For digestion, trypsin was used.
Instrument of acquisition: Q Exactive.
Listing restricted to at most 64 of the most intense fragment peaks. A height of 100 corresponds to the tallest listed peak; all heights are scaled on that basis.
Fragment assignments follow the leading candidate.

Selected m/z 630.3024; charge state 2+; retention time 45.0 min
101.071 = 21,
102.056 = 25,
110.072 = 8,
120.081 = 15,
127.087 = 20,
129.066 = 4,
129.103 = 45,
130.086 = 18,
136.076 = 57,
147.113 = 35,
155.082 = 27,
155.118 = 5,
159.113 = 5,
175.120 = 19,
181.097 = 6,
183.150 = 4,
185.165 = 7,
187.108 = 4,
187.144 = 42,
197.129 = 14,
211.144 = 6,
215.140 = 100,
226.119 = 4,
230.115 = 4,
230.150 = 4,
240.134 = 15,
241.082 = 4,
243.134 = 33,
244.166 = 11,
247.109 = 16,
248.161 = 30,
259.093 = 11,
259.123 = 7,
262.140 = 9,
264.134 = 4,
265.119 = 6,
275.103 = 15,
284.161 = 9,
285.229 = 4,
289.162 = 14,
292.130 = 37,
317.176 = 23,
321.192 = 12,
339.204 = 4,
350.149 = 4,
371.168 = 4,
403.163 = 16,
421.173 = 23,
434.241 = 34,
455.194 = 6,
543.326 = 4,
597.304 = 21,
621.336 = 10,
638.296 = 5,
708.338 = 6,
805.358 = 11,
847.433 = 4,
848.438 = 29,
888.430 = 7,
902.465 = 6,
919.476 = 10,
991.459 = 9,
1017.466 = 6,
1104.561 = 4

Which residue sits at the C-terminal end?
It is lysine (K).

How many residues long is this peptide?
Its length is 9 residues.

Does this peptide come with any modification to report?
No, there is none to report.

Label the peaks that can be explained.
y1: 147.11
y2: 248.16
y3: 434.24
y4: 597.30
y6: 888.43
y7: 1017.47
b2: 243.13
y1-H2O: 129.10
y1-NH3: 130.09
y2-H2O: 230.15
y5-NH3: 708.34
a2: 215.14
internal EYQ-H2O: 403.16
internal EYQ: 421.17
internal YQY: 455.19
immonium Q: 101.07
immonium E: 102.06
immonium Y: 136.08

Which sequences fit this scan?
1. LEEYQYWTK	almost certain

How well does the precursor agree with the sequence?
Calculation gives m/z 630.3008, hence an error of +2.6 ppm.